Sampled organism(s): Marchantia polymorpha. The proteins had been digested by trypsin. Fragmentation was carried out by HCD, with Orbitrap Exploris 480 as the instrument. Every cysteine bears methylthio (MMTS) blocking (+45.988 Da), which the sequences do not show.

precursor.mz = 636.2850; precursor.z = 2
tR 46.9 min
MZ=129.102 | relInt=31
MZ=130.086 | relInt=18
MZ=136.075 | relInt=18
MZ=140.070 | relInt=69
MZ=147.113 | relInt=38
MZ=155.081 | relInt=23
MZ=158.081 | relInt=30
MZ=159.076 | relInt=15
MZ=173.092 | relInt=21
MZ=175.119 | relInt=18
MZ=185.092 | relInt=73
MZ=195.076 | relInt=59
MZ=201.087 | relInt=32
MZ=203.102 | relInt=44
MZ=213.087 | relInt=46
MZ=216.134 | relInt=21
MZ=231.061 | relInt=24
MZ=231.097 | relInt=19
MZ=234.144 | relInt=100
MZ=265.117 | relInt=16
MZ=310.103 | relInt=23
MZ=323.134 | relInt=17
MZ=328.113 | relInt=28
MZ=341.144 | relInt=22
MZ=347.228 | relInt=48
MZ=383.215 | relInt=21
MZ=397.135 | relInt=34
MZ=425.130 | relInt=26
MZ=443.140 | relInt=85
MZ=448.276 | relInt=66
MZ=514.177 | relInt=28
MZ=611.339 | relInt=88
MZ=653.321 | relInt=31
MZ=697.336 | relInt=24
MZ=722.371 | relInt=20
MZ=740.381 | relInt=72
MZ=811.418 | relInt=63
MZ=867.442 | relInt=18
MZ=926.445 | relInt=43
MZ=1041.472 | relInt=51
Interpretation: ETDDAEYTLSK 0.99
Modified residues: none
Chemical formula: C53H82N12O24
Precursor error: -0.8 ppm
Share of listed intensity explained: 67%
Source protein: RRM domain-containing protein (AXG93_203s1170, A0A176VK52)
Protein positions: 180-190
Species: Marchantia polymorpha
Measured neutral mass: 1270.555 Da
Order not fixed by the main ion series: E1-T2
Fragment ions: 147.113 (y1 +K), 234.144 (y2 +S), 347.228 (y3 +L), 448.276 (y4 +T), 611.339 (y5 +Y), 740.381 (y6 +E), 811.418 (y7 +A), 926.445 (y8 +D), 1041.472 (y9 +D), 231.097 (b2 +ET), 129.102 (y1-H2O), 130.086 (y1-NH3), 216.134 (y2-H2O), 722.371 (y6-H2O), 213.087 (b2-H2O), 328.113 (b3-H2O), 443.140 (b4-H2O), 514.177 (b5-H2O), 203.102 (a2), 173.092 (internal AE-CO), 201.087 (internal AE), 231.061 (internal DD), 265.117 (internal YT), 136.075 (imm Y)